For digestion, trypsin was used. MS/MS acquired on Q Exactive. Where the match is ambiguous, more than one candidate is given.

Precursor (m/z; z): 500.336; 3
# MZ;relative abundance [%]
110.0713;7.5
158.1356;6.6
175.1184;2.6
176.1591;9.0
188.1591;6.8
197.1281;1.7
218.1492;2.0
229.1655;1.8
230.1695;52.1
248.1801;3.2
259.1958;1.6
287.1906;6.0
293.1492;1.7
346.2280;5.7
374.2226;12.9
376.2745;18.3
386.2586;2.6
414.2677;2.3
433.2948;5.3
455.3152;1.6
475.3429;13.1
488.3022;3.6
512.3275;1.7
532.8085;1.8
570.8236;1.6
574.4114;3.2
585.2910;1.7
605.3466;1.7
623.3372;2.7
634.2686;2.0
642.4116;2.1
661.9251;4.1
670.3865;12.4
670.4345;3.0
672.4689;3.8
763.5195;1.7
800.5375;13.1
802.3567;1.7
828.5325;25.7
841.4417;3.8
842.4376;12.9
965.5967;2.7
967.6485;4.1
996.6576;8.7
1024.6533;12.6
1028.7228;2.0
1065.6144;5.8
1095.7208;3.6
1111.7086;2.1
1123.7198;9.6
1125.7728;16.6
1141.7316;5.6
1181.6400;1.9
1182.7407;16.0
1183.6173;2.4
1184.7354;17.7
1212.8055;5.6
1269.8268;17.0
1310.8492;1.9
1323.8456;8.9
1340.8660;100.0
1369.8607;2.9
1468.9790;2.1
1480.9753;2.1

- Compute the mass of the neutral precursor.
  Applying (m/z − 1.00728) × 3 yields 1497.986 Da.

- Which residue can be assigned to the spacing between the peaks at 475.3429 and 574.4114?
  It works out to 99.0685, which fits valine (V) (residue mass 99.0684).

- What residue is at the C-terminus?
  Lysine, i.e. K.

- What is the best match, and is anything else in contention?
  [+229.1629]-GSPK[+229.1629]PVVK[+229.1629] - very strong, 99%

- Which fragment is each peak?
  230.1695 -> whole tag, 259.1958 -> a1, 287.1906 -> b1, 346.2280 -> a2, 374.2226 -> b2, 376.2745 -> y1, 475.3429 -> y2, 574.4114 -> y3, 800.5375 -> a4, 828.5325 -> b4, 996.6576 -> a6, 1024.6533 -> b6, 1028.7228 -> y5, 1095.7208 -> a7, 1123.7198 -> b7, 1125.7728 -> y6, 1212.8055 -> y7